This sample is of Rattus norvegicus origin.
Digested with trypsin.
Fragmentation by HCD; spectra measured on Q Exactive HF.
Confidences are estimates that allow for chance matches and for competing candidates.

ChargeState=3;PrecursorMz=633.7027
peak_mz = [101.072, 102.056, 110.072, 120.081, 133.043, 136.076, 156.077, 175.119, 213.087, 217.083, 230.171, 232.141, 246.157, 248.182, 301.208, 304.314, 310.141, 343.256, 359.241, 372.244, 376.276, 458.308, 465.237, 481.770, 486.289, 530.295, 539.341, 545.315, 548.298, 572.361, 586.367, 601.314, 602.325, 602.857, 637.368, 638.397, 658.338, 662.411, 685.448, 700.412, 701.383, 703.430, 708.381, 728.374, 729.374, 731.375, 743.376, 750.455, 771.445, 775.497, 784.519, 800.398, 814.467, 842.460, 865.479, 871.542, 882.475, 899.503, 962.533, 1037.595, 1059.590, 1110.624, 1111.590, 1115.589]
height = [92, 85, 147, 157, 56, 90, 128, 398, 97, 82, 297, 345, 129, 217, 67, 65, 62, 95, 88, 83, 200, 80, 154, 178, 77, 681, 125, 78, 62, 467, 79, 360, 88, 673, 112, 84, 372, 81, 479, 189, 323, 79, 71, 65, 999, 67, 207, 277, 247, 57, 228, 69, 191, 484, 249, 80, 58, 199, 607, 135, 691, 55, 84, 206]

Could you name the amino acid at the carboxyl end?
That is arginine (R).

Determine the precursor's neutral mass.
It comes to 1898.086 Da, via (m/z − 1.00728) × 3.

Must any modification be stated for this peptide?
Yes, namely a TMT 6/10/11-plex tag on the N-terminus.

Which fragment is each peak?
y1 175.119, y2 246.157, y3 359.241, y4 458.308, y5 586.367, y6 700.412, y7 771.445, y8 899.503, y10 1115.589, b1 343.256, b3 572.361, b4 685.448, b5 784.519, b6 871.542, y8-NH3 882.475, b8-H2O 1110.624, immonium Q 101.072, immonium E 102.056, whole tag 230.171

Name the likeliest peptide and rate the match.
[TMT6plex]-ITQLVSEQANQVLAR [near certain]

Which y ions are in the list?
y1, y2, y3, y4, y5, y6, y7, y8 and y10.

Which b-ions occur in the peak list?
b1, b3, b4, b5 and b6.

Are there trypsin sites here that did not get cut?
There are none.

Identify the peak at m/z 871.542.
m/z 871.542 is identified as b6, representing the first 6 residues (ITQLVS), charge 1+.